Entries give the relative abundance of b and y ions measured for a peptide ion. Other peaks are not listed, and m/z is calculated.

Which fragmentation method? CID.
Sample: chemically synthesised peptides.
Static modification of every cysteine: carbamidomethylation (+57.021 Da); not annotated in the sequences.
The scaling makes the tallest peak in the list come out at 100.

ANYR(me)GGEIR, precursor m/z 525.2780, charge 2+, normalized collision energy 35
175.1190  8 (y1)
186.0873  1 (b2)
288.2030  82 (y2)
432.7379  2 (y7²⁺)
474.2671  1 (y4)
519.2674  2 (b4)
531.2885  8 (y5)
633.3104  2 (b6)
762.3529  100 (b7)
875.4370  10 (b8)

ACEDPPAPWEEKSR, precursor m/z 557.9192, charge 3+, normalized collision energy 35
232.0750  12 (b2)
361.1176  4 (b3)
466.2352  5 (y7²⁺)
476.1446  12 (b4)
501.7538  2 (y8²⁺)
550.2802  3 (y9²⁺)
598.8066  100 (y10²⁺)
656.3200  24 (y11²⁺)
720.8413  74 (y12²⁺)
741.2872  2 (b7)

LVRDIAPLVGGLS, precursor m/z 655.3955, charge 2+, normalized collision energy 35
219.1339  1 (y2)
333.1768  10 (y4)
369.2609  3 (b3)
432.2453  8 (y5)
439.7766  1 (b8²⁺)
484.2878  3 (b4)
489.3108  11 (b9²⁺)
517.8215  8 (b10²⁺)
545.3293  4 (y6)
546.3322  78 (b11²⁺)
549.3193  1 (y11²⁺)
597.3719  25 (b5)
598.8535  9 (y12²⁺)
602.8743  100 (b12²⁺)
642.3821  52 (y7)
668.4090  62 (b6)
713.4192  13 (y8)
765.4617  4 (b7)
826.5033  1 (y9)
878.5458  17 (b8)
941.5302  3 (y10)
977.6143  55 (b9)
1034.6357  8 (b10)
1091.6571  20 (b11)
1097.6313  3 (y11)

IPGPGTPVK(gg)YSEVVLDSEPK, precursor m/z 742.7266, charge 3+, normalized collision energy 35
244.1656  19 (y2)
268.1656  2 (b3)
288.1372  2 (y5²⁺)
344.6792  3 (y6²⁺)
373.2082  7 (y3)
394.2134  3 (y7²⁺)
422.2398  2 (b5)
443.7477  1 (y8²⁺)
460.2402  27 (y4)
481.2769  4 (b9²⁺)
508.2690  2 (y9²⁺)
523.2875  34 (b6)
551.7850  3 (y10²⁺)
562.8086  4 (b10²⁺)
575.2672  51 (y5)
606.3246  16 (b11²⁺)
620.3402  9 (b7)
633.3167  5 (y11²⁺)
670.8459  26 (b12²⁺)
688.3512  82 (y6)
719.4086  83 (b8)
720.3801  82 (b13²⁺)
754.3856  5 (y12²⁺)
769.9143  27 (b14²⁺)
787.4196  99 (y7)
803.9198  4 (y13²⁺)
826.4564  29 (b15²⁺)
852.4462  10 (y14²⁺)
883.9698  11 (b16²⁺)
886.4880  100 (y8)
902.9700  2 (y15²⁺)
927.4858  10 (b17²⁺)
931.4807  2 (y16²⁺)
961.5466  13 (b9)
992.0071  16 (b18²⁺)
1008.5178  18 (y18²⁺)
1015.5306  30 (y9)
1040.5334  5 (b19²⁺)
1102.5626  29 (y10)
1124.6099  8 (b10)
1265.6260  15 (y11)
1340.6844  1 (b12)

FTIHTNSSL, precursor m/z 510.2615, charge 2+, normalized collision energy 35
219.1339  41 (y2)
249.1234  26 (b2)
250.1368  3 (b4²⁺)
300.6606  1 (b5²⁺)
306.1660  7 (y3)
329.6614  2 (y6²⁺)
357.6821  5 (b6²⁺)
362.2074  3 (b3)
386.2034  3 (y7²⁺)
401.1981  6 (b7²⁺)
420.2089  4 (y4)
436.7273  17 (y8²⁺)
444.7141  100 (b8²⁺)
499.2664  28 (b4)
521.2566  18 (y5)
600.3140  7 (b5)
658.3155  23 (y6)
714.3569  18 (b6)
771.3995  58 (y7)
801.3890  51 (b7)
872.4472  29 (y8)
888.4210  48 (b8)

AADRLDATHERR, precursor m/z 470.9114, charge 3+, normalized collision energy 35
166.1137  10 (y2²⁺)
175.1190  9 (y1)
230.6350  2 (y3²⁺)
299.1644  4 (y4²⁺)
331.2201  6 (y2)
349.6883  2 (y5²⁺)
357.1825  2 (b7²⁺)
385.2068  100 (y6²⁺)
407.7063  3 (b8²⁺)
414.2096  27 (b4)
442.7203  7 (y7²⁺)
460.2627  16 (y3)
499.2623  6 (y8²⁺)
527.2936  12 (b5)
540.7571  7 (b10²⁺)
577.3129  4 (y9²⁺)
597.3216  4 (y4)
618.8076  12 (b11²⁺)
642.3206  38 (b6)
713.3577  5 (b7)
814.4053  2 (b8)
1080.5068  5 (b10)

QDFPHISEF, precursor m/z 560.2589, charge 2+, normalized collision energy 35
166.0863  26 (y1)
244.0928  7 (b2)
295.1288  8 (y2)
313.1401  3 (b5²⁺)
365.1819  1 (y6²⁺)
369.6821  2 (b6²⁺)
382.1609  16 (y3)
391.1612  8 (b3)
413.1981  15 (b7²⁺)
438.7162  8 (y7²⁺)
477.7194  100 (b8²⁺)
488.2140  2 (b4)
495.2449  9 (y4)
496.2296  7 (y8²⁺)
625.2729  4 (b5)
632.3038  9 (y5)
729.3566  33 (y6)
738.3569  16 (b6)
825.3890  14 (b7)
876.4250  19 (y7)
954.4316  23 (b8)
991.4520  3 (y8)

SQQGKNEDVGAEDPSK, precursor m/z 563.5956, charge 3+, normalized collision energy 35
216.0979  9 (b2)
288.1372  2 (y5²⁺)
323.6558  1 (y6²⁺)
331.1976  12 (y3)
344.1565  4 (b3)
352.1665  4 (y7²⁺)
386.6828  3 (b7²⁺)
401.1779  1 (b4)
401.7007  12 (y8²⁺)
444.1963  26 (b8²⁺)
446.2245  8 (y4)
459.2142  3 (y9²⁺)
493.7305  60 (b9²⁺)
522.2413  15 (b10²⁺)
529.2729  8 (b5)
557.7598  26 (b11²⁺)
575.2672  17 (y5)
622.2811  7 (b12²⁺)
643.3158  3 (b6)
644.8044  2 (y12²⁺)
646.3043  19 (y6)
673.3151  20 (y13²⁺)
679.7946  10 (b13²⁺)
703.3257  100 (y7)
728.3210  18 (b14²⁺)
737.3444  41 (y14²⁺)
771.8370  5 (b15²⁺)
772.3584  6 (b7)
801.3737  2 (y15²⁺)
802.3941  10 (y8)
887.3854  11 (b8)
917.4211  3 (y9)
986.4537  5 (b9)

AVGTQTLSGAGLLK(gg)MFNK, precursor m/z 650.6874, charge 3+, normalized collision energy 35
228.1343  1 (b3)
261.1557  3 (y2)
329.1819  3 (b4)
391.2049  2 (y5²⁺)
408.2242  5 (y3)
447.7469  5 (y6²⁺)
457.2405  2 (b5)
504.2890  2 (y7²⁺)
532.7997  3 (y8²⁺)
539.2646  8 (y4)
558.2882  3 (b6)
568.3182  2 (y9²⁺)
596.8290  4 (y10²⁺)
640.3450  12 (y11²⁺)
671.3723  2 (b7)
696.8870  5 (y12²⁺)
706.3988  2 (b14²⁺)
747.4109  26 (y13²⁺)
758.4043  2 (b8)
771.9191  1 (b15²⁺)
781.4025  11 (y5)
811.4402  21 (y14²⁺)
815.4258  1 (b9)
861.9640  11 (y15²⁺)
886.4629  1 (b10)
890.4747  100 (y16²⁺)
894.4866  7 (y6)
902.4747  4 (b17²⁺)
943.4843  2 (b11)
1007.5707  1 (y7)
1056.5684  2 (b12)
1064.5922  3 (y8)
1279.6827  1 (y11)

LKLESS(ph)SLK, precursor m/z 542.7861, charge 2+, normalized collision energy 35
242.1863  37 (b2)
242.6601  5 (b4²⁺)
257.6173  1 (y4²⁺)
260.1969  2 (y2)
286.1761  3 (b5²⁺)
347.2289  10 (y3)
355.2704  16 (b3)
369.6753  3 (b6²⁺)
413.1913  2 (b7²⁺)
422.1966  1 (y7²⁺)
469.7334  3 (b8²⁺)
486.2441  25 (y8²⁺)
514.2272  100 (y4)
571.3450  3 (b5)
601.2593  10 (y5)
730.3019  6 (y6)
825.3754  3 (b7)
843.3859  91 (y7)
938.4594  7 (b8)
971.4809  1 (y8)

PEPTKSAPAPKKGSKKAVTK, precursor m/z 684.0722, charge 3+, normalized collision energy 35
227.1026  6 (b2)
473.8058  3 (y9²⁺)
546.3610  1 (y5)
553.2980  3 (b5)
586.3797  6 (y11²⁺)
616.8535  7 (b12²⁺)
640.3301  4 (b6)
645.3643  4 (b13²⁺)
670.4246  4 (y13²⁺)
705.9432  6 (y14²⁺)
749.4592  28 (y15²⁺)
813.5067  12 (y16²⁺)
818.5094  12 (y8)
864.0305  6 (y17²⁺)
879.4570  4 (b9)
902.0280  7 (b18²⁺)
912.5569  100 (y18²⁺)
946.6044  3 (y9)
952.5518  4 (b19²⁺)